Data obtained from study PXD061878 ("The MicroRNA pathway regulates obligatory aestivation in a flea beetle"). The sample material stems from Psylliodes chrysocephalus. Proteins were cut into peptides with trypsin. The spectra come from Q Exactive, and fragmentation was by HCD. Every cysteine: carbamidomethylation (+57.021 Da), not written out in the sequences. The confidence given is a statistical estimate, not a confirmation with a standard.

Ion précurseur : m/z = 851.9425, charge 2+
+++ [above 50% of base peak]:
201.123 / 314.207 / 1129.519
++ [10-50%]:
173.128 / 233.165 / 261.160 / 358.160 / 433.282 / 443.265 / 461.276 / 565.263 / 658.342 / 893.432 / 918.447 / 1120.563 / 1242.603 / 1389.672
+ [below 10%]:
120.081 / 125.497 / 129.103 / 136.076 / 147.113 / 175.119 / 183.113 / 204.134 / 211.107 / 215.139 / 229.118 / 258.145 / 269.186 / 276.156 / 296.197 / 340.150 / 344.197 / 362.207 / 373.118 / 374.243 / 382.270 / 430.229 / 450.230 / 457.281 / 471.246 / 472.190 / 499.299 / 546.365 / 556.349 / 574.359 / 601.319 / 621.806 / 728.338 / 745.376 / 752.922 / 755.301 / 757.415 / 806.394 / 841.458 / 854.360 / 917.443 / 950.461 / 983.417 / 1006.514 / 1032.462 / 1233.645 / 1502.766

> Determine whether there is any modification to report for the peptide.
None to report.

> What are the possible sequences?
TVIFLPDCVGPEVEK
Est. probability: 0.99

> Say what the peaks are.
imm. F = 120.081, y1-18 = 129.103, y1 = 147.113, a2 = 173.128, b2-18 = 183.113, b2 = 201.123, internal EV-18 = 211.107, internal EV = 229.118, internal IF-28 = 233.165, y2-18 = 258.145, internal IF = 261.160, y2 = 276.156, b3-18 = 296.197, b3 = 314.207, internal EVE-18 = 340.150, internal EVE = 358.160, internal PDC = 373.118, internal IFL = 374.243, a4 = 433.282, b4-18 = 443.265, b4 = 461.276, internal PDCV = 472.190, a5 = 546.365, b5-18 = 556.349, y10^2 = 565.263, b5 = 574.359, y5 = 601.319, y11^2 = 621.806, y6 = 658.342, y7 = 757.415, y8 = 917.443, y9 = 1032.462, y10 = 1129.519, y11 = 1242.603, y12 = 1389.672, y13 = 1502.766

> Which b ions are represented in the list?
b2, b3, b4 and b5.

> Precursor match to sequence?
Using the theoretical m/z of 851.9397, one obtains an error of +3.3 ppm.